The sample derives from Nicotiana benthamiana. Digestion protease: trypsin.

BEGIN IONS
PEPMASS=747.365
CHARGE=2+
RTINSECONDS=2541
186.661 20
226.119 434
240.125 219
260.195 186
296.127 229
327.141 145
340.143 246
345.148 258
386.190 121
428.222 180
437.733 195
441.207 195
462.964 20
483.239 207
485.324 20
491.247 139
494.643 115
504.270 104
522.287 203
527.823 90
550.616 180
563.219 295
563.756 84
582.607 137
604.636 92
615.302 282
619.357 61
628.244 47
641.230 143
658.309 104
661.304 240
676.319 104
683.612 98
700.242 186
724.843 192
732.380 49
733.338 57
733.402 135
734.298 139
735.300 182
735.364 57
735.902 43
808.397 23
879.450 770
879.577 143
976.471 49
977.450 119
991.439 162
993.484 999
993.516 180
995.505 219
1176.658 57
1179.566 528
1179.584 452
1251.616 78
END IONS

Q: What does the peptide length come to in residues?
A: Residue count: 13.

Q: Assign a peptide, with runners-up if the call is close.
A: GVSAWNFDLEDLK
Confidence: 99%

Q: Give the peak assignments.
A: b_3-H2O (226.119); y_2 (260.195); b_5-H2O (483.239); y_4 (504.270); y_6 (732.380); y_7 (879.450); y_8-NH3 (976.471); y_8 (993.484); y_9 (1179.566)

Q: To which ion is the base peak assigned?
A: Ion y_8 is the peak at m/z 993.484: the last 8 residues (NFDLEDLK), charge 1+.

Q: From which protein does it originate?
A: STE20/SPS1-related proline-alanine-rich protein kinase isoform X1 (LOC104235613, A0A1U7XL91, Nicotiana sylvestris), residues 333 to 345 (shared; other genes: 6).

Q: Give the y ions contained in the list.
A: y2, y4, y6, y7, y8 and y9.

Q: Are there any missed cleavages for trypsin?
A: Zero missed sites.